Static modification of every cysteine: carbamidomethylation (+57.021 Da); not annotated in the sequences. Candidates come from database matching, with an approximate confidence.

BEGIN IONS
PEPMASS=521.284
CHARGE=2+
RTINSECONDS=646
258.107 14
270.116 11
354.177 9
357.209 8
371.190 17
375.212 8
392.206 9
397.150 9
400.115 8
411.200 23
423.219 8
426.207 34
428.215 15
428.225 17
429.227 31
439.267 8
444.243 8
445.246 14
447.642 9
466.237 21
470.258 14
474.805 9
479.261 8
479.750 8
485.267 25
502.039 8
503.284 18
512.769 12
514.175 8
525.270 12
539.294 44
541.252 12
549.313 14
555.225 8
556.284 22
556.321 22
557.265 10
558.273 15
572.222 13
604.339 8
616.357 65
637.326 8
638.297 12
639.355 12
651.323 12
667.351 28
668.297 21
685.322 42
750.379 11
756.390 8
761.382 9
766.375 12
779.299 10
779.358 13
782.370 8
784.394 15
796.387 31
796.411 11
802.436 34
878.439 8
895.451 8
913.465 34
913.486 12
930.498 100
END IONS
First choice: KQ(-nh3)WLQEVK
Match confidence: 0.70
Precursor neutral mass: 1040.553 Da
Annotated peaks: 357.21 [y3-H2O]; 371.19 [internal-LQE]; 375.21 [y3]; 411.20 [internal-Q(-nh3)WL]; 426.21 [b3]; 428.23 [internal-WLQ]; 470.26 [internal-LQEV]; 485.27 [y4-H2O]; 503.28 [y4]; 512.77 [parent-NH3++]; 539.29 [b4]; 557.27 [internal-WLQE]; 616.36 [y5]; 639.36 [a5]; 667.35 [b5]; 779.36 [b6-NH3]; 796.39 [b6]; 802.44 [y6]; 878.44 [b7-NH3]; 895.45 [b7]; 913.49 [y7]

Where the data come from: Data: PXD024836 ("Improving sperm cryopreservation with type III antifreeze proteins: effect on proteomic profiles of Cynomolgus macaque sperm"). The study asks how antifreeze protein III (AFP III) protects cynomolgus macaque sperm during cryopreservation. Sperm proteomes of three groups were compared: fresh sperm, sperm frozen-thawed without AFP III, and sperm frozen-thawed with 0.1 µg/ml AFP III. Cleavage enzyme: trypsin. For these measurements the instrument was timsTOF Pro.